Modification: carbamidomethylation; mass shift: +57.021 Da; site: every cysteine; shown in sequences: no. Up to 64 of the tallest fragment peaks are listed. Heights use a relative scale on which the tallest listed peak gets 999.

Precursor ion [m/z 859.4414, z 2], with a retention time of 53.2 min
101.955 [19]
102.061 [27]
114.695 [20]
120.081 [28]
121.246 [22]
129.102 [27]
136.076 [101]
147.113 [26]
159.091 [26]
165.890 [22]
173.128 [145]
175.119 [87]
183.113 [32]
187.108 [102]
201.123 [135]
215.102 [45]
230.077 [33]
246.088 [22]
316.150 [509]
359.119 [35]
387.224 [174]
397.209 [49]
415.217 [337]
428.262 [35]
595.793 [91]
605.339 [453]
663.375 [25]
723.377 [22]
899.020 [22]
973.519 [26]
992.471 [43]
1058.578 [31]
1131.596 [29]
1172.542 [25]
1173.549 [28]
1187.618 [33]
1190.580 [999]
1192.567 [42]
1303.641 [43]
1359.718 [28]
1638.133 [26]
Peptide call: SIDVIPTGSQDPYGLR
Estimated probability: 0.90
Competing matches: nothing close
Modifications: none; Formula: C75H120N20O26; Error: -0.0 ppm; Explained intensity: 84%; Cleavages seen: 7 of 15; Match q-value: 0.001; Taxon: Bacillus amyloliquefaciens; Order not shown by the fragments: S1-I2, P6-T7, G8-D11, P12-L15
Fragment assignments: 175.119 y1 +R, 605.339 y5, 992.471 y9, 1190.580 y11 +PT, 595.793 y11++, 201.123 b2 +SI, 316.150 b3 +D, 415.217 b4 +V, 1173.549 y11-NH3, 183.113 b2-H2O, 397.209 b4-H2O, 1192.567 b12-H2O, 173.128 a2, 387.224 a4, 187.108 int(DV-CO), 215.102 int(DV), 136.076 immonium Y

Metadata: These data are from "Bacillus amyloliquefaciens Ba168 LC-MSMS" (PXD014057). Source organism: Bacillus amyloliquefaciens. Experimental condition: strain: Ba168 (CGMCC 6462); material: culture supernatant proteins; medium: inorganic nitrogen medium (glucose, ammonium sulfate); time: 72 h; extract: ammonium sulfate precipitate, tryptic digest. Digested with trypsin. Recorded on Q Exactive.